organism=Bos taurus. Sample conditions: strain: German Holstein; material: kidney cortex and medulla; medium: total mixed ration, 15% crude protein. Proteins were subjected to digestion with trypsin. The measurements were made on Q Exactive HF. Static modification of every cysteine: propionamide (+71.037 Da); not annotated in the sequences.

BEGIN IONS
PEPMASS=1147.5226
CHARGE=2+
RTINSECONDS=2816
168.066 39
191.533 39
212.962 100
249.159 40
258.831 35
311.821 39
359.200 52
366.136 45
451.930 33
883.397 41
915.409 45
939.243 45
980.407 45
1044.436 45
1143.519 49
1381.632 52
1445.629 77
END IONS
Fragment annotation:
a2 249.159
y3 359.200
y16++ 915.409
y9 1044.436
y10 1143.519
y13-CH4SO 1381.632
y13 1445.629
Peptide call: LYTSPTWSQSVM(ox)SSSYNPSR - probable, 90%
PTMs: oxidation on M12 | Molecular formula: C99H148N26O35S | Error: -0.6 ppm | Explained intensity: 44% | Bond coverage: 5 of 19 | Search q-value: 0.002 | Source protein: Galectin-3-binding protein (LGALS3BP, A7E3W2) | Protein positions: 408-427 | Measured neutral mass: 2293.031 Da